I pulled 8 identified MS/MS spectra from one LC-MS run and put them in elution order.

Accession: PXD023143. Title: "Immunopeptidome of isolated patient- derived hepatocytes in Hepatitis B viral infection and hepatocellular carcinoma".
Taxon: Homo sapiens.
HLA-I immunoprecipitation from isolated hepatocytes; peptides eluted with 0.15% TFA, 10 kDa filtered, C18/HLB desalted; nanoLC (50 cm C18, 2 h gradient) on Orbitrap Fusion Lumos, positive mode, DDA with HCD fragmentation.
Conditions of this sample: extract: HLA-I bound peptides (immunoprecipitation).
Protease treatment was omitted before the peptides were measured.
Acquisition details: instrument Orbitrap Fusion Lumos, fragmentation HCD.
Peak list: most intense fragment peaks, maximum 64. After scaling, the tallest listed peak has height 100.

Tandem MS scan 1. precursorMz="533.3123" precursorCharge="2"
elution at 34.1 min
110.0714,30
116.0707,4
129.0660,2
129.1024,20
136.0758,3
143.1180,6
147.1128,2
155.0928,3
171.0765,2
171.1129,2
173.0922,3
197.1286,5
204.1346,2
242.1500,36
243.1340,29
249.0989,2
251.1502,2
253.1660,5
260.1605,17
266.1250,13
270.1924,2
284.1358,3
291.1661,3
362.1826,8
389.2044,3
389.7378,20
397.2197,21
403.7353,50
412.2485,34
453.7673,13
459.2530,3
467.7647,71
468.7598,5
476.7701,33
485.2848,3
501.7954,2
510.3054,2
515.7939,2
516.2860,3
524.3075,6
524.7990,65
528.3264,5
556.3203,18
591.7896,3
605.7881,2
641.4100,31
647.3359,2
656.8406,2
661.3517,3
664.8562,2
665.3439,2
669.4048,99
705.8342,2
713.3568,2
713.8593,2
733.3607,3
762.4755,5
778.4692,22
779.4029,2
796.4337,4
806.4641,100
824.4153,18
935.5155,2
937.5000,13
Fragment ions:
- immonium H, 110.0714
- y(2)-H2O, 242.1500
- y(2)-NH3, 243.1340
- int. IH, 251.1502
- b(2)-NH3, 253.1660
- y(2), 260.1605
- int. HQ, 266.1250
- b(2), 270.1924
- y(3), 397.2197
- b(7)++, 403.7353
- b(8)-NH3++, 459.2530
- b(8)++, 467.7647
- y(8)++, 476.7701
- b(4), 485.2848
- y(4), 510.3054
- precursor-H2O++, 524.3075
- precursor-NH3++, 524.7990
- a(5), 528.3264
- b(5), 556.3203
- a(6), 641.4100
- b(6), 669.4048
- a(7), 778.4692
- y(7)-NH3, 779.4029
- y(7), 796.4337
- b(7), 806.4641
Best hit: IRSQAIHQL
Probability correct: 0.99
Probable co-eluting peptide: KLYEQLSGK (2+, m/z 533.30): y(1) 147.1128, y(2) 204.1346, y(3) 291.1661, y(6) 661.3517, y(7) 824.4153, y(8) 937.5000

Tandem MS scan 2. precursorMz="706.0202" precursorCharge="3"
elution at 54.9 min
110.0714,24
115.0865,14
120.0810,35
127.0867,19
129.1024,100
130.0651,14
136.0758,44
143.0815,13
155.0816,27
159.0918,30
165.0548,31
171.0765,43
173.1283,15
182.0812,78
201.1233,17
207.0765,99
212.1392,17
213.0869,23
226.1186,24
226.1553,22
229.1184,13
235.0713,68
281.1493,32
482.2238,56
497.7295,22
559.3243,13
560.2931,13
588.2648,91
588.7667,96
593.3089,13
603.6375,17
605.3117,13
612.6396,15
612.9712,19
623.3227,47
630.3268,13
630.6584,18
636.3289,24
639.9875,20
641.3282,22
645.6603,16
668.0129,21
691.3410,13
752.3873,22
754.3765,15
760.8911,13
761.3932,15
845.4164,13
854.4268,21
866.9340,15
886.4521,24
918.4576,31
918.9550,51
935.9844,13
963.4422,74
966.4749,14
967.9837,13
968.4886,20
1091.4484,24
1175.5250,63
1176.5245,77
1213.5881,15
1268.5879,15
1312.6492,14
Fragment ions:
- immonium F, 120.0810
- immonium Y, 136.0758
- immonium W, 159.0918
- y(1), 182.0812
- b(2)-CH4SO, 212.1392
- y(2), 281.1493
- b(5)-CH4SO, 559.3243
- b(5)-H2O, 605.3117
- b(5), 623.3227
- b(14)-NH3++, 752.3873
- b(14)++, 760.8911
- b(14)++ isotope, 761.3932
- b(15)-NH3++, 845.4164
- b(16)++, 918.4576
- b(16)++ isotope, 918.9550
- b(17)++, 967.9837
- b(17)++ isotope, 968.4886
- y(11), 1268.5879
Best hit: KM(+15.99)VFTPKDGSGVKEWEVY
Probability correct: 0.90

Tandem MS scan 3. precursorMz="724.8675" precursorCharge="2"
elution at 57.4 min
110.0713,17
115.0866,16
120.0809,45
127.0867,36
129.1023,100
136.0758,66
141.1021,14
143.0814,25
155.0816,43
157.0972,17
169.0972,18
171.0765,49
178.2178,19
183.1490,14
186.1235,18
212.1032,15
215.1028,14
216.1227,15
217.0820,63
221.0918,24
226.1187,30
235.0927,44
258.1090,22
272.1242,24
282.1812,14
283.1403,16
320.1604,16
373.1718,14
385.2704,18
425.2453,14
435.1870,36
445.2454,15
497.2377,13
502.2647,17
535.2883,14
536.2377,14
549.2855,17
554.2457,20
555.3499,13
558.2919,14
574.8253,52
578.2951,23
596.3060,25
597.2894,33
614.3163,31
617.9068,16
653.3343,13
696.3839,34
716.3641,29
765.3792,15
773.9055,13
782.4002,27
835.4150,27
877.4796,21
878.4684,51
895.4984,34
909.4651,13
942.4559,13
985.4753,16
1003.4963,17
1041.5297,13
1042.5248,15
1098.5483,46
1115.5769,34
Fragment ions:
- int. GV-CO, 129.1023
- immonium Y, 136.0758
- int. PA-CO, 141.1021
- int. GV, 157.0972
- int. PA, 169.0972
- int. VD, 215.1028
- y(2)-H2O, 217.0820
- int. YG, 221.0918
- y(2), 235.0927
- b(2), 258.1090
- int. GVD, 272.1242
- int. PAI, 282.1812
- int. YGV, 320.1604
- y(4)-H2O, 373.1718
- int. YGVD, 435.1870
- int. PAIY, 445.2454
- b(4)-H2O, 497.2377
- int. PAIYG, 502.2647
- y(5)-H2O, 536.2377
- b(10)-H2O++, 549.2855
- y(5), 554.2457
- b(10)++, 558.2919
- b(5)-NH3, 597.2894
- b(5), 614.3163
- b(7)-NH3, 765.3792
- b(7), 782.4002
- y(8), 835.4150
- b(8)-H2O, 877.4796
- b(8)-NH3, 878.4684
- b(8), 895.4984
- b(9)-NH3, 1041.5297
- b(9)-NH3 isotope, 1042.5248
- b(10)-NH3, 1098.5483
- b(10), 1115.5769
Best hit: QEEKVPAIYGVDT
Probability correct: 0.99

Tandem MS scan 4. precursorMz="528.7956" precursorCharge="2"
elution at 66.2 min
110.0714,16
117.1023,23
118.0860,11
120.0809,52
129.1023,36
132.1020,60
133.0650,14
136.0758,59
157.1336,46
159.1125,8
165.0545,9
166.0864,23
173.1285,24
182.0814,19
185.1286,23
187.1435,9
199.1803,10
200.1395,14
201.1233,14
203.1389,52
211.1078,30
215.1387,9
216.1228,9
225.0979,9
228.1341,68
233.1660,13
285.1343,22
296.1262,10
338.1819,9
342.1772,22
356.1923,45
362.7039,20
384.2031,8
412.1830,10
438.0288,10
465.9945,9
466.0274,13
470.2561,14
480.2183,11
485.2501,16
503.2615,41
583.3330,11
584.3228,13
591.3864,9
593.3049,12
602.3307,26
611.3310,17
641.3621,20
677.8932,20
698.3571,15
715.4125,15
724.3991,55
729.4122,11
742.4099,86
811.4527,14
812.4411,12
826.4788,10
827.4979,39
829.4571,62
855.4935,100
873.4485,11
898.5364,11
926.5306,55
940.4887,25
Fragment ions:
- immonium H, 110.0714
- immonium F, 120.0809
- y(1), 132.1020
- a(2), 200.1395
- y(2)-H2O, 201.1233
- b(2)-NH3, 211.1078
- b(2), 228.1341
- y(3)-H2O, 338.1819
- b(3), 342.1772
- y(3), 356.1923
- int. VFH, 384.2031
- y(8)-H2O++, 470.2561
- y(4)-H2O, 485.2501
- y(4), 503.2615
- y(5)-H2O, 584.3228
- y(5), 602.3307
- y(6), 715.4125
- y(7)-H2O, 811.4527
- y(7), 829.4571
- y(8)-NH3, 940.4887
Best hit: VQNLVFHSL
Probability correct: 0.99

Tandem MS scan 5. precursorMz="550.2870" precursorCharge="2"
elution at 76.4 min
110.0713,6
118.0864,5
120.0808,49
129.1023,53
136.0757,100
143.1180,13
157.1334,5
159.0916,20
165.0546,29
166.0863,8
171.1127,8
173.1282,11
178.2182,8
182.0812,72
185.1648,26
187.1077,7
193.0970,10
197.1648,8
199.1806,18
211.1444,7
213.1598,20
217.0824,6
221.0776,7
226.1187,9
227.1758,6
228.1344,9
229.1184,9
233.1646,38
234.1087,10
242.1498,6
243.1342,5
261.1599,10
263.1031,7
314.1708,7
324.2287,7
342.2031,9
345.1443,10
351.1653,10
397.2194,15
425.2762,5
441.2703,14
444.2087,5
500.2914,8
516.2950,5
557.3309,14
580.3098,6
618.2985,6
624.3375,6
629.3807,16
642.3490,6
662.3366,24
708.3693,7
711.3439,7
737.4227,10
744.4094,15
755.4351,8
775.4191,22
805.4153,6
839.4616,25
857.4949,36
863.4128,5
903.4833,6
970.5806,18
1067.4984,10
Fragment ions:
- immonium Y, 136.0757
- y(1), 182.0812
- a(2), 185.1648
- b(2), 213.1598
- int. LID, 342.2031
- y(2), 345.1443
- b(4), 441.2703
- b(8)-H2O, 737.4227
- b(8), 755.4351
Best hit: VLIDVGTGYY
Probability correct: 0.90

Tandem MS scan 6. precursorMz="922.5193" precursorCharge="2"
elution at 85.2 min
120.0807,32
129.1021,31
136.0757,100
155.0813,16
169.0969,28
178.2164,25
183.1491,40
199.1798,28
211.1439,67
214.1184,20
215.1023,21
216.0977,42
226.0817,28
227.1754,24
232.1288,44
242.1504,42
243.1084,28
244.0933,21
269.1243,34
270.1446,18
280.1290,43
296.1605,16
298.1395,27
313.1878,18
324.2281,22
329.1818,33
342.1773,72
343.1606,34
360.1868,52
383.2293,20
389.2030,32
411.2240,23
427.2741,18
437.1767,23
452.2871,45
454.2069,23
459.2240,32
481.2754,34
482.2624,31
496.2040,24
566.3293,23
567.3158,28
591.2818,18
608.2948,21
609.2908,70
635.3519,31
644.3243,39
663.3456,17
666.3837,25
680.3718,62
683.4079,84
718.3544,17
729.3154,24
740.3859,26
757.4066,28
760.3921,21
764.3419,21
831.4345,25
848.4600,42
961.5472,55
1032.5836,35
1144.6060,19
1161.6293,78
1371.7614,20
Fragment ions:
- a(2), 199.1798
- y(2)-H2O, 214.1184
- y(2)-NH3, 215.1023
- b(2), 227.1754
- y(2), 232.1288
- int. IAG, 242.1504
- int. PGN, 269.1243
- int. AEP-H2O, 280.1290
- int. AEP, 298.1395
- int. PLI, 324.2281
- y(3)-H2O, 342.1773
- y(3)-NH3, 343.1606
- y(3), 360.1868
- int. LAEP, 411.2240
- int. PLIQ, 452.2871
- int. PALAE, 482.2624
- b(7), 566.3293
- b(8)-NH3, 663.3456
- y(6)-NH3, 666.3837
- b(8), 680.3718
- y(6), 683.4079
- b(9)-NH3, 760.3921
- b(10)-NH3, 831.4345
- b(10), 848.4600
- b(11), 961.5472
- b(12), 1032.5836
- b(13)-NH3, 1144.6060
- b(13), 1161.6293
- b(15), 1371.7614
Best hit: LIAGGPGNPALAEPLIQNV
Probability correct: 0.99

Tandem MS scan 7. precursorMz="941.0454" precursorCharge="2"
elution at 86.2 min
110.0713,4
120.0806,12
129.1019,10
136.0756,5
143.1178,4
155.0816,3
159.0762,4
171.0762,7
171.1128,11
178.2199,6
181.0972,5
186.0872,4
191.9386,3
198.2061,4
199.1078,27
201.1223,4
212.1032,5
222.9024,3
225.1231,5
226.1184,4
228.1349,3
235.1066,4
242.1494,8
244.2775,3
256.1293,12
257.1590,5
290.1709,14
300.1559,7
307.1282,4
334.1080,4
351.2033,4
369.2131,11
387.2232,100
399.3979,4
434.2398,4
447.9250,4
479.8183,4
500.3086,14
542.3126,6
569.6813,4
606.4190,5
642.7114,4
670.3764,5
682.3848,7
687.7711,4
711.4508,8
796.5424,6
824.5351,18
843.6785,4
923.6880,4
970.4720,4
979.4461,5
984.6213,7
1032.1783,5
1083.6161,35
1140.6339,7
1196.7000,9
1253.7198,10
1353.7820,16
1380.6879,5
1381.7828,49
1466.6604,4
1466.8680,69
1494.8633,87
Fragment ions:
- int. TG, 159.0762
- y(2)-H2O, 171.1128
- int. PT-H2O, 181.0972
- int. GQ, 186.0872
- int. PT, 199.1078
- int. LS, 201.1223
- b(2)-NH3, 225.1231
- b(2), 242.1494
- int. PTG, 256.1293
- y(3), 290.1709
- y(4)-H2O, 369.2131
- y(4), 387.2232
- y(5), 500.3086
- b(10)++, 542.3126
- b(13)-H2O++, 682.3848
- b(6), 711.4508
- a(7), 796.5424
- b(7), 824.5351
- b(10), 1083.6161
- b(11), 1196.7000
- b(12), 1253.7198
- a(13), 1353.7820
- b(13), 1381.7828
- a(14), 1466.8680
- b(14), 1494.8633
Best hit: IQTLRVLSGDLGQLPTGI
Probability correct: 0.99

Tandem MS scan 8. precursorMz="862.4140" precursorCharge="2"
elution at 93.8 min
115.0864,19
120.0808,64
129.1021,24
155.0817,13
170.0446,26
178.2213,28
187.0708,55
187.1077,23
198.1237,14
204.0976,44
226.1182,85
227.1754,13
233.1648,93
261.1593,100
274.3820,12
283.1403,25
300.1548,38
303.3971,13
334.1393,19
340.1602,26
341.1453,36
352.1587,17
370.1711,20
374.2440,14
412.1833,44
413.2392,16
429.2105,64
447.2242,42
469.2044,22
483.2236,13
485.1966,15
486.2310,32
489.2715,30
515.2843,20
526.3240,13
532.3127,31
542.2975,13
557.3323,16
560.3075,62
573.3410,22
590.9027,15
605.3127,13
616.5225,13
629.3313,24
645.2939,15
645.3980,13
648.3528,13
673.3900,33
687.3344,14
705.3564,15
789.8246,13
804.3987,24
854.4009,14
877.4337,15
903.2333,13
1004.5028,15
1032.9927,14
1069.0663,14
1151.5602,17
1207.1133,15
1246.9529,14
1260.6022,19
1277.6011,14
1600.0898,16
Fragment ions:
- immonium F, 120.0808
- int. GP, 155.0817
- y(2)-NH3, 187.0708
- int. PQ-CO, 198.1237
- y(2), 204.0976
- int. PQ, 226.1182
- int. LL, 227.1754
- a(2), 233.1648
- b(2), 261.1593
- int. GPQ, 283.1403
- int. LDA, 300.1548
- int. PQN, 340.1602
- int. SGPQ, 370.1711
- b(3), 374.2440
- y(4)-NH3, 412.1833
- int. LLDA, 413.2392
- y(4), 429.2105
- y(5)-NH3, 469.2044
- y(5), 486.2310
- b(4), 489.2715
- a(5), 532.3127
- b(5)-H2O, 542.2975
- b(5), 560.3075
- a(6), 645.3980
- b(6), 673.3900
- b(9), 1004.5028
- b(10), 1151.5602
- b(12)-H2O, 1277.6011
Best hit: FLLDALSEDFSGPQNA
Probability correct: 0.99